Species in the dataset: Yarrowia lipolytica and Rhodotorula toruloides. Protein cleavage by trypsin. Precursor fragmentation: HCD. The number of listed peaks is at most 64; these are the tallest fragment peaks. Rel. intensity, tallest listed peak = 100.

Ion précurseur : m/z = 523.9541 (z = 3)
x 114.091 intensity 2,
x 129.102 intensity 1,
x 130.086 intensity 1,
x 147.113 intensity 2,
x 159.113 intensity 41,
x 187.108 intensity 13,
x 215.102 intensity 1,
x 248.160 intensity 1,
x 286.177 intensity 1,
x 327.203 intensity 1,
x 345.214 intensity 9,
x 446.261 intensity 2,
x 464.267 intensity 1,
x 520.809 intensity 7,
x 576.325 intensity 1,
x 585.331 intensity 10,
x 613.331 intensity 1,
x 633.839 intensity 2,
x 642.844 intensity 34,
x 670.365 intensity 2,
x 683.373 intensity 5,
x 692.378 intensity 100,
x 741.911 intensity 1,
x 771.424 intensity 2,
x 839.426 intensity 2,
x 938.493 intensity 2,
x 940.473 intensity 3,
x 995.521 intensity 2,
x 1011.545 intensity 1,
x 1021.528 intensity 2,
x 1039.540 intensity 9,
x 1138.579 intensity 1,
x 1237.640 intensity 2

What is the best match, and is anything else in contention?
1. SVVDEIRPEVTPTK (99%)

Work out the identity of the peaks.
y12++ at 692.38, a2 at 159.11, y11++ at 642.84, b2 at 187.11, y10++ at 585.33, y3 at 345.21, y9++ at 520.81, y12-H2O++ at 683.37, y1 at 147.11, y7 at 771.42, y4 at 446.26, y11-H2O++ at 633.84, b11++ at 613.33, y13++ at 741.91, y1-H2O at 129.10, y3-H2O at 327.20, internal VD at 215.10, y10-H2O++ at 576.33, y8++ at 464.27, b3 at 286.18, y1-NH3 at 130.09, y2 at 248.16

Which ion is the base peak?
Ion: y12++. m/z: 692.378. Corresponds to the last 12 residues (VDEIRPEVTPTK), charge 2+.